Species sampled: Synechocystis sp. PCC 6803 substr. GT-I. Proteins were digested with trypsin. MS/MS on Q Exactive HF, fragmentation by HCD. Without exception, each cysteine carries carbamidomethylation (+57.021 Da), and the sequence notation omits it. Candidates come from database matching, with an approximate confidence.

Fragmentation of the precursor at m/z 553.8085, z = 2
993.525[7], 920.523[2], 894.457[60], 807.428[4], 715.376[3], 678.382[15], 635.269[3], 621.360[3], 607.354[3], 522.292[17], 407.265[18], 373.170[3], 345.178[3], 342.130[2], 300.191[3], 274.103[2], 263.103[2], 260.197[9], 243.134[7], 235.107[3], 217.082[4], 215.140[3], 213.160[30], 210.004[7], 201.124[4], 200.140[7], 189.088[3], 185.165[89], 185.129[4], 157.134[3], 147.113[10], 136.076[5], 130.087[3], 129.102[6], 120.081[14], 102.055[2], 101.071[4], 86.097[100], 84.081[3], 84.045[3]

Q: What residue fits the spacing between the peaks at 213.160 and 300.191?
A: gap=87.031; residue=serine (S); residue mass=87.032

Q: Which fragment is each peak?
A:
- 86.097: imm. L/I
- 185.165: a2
- 894.457: y8
- 213.160: b2
- 407.265: y3
- 522.292: y4
- 678.382: y6
- 120.081: imm. F
- 147.113: y1
- 260.197: y2
- 993.525: y9
- 129.102: y1-H2O
- 807.428: y7
- 217.082: internal-SE
- 130.087: y1-NH3
- 189.088: internal-SE-CO
- 84.045: imm. E-H2O
- 621.360: y5
- 235.107: internal-N(deam)F-CO
- 373.170: internal-VSEG
- 84.081: imm. K-NH3
- 300.191: b3
- 263.103: internal-N(deam)F
- 102.055: imm. E
- 274.103: internal-SEG

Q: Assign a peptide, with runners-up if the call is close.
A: {"IVSEGVN(deam)FLK": "almost certain, 99%"}

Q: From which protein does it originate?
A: Probable ATP-dependent transporter slr0075 (slr0075, Q55791), residues 187 to 196.

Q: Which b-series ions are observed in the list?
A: b2 and b3.

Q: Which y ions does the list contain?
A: y1, y2, y3, y4, y5, y6, y7, y8 and y9.

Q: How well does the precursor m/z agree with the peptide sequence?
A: We calculate m/z 553.8082, so the error is +0.5 ppm.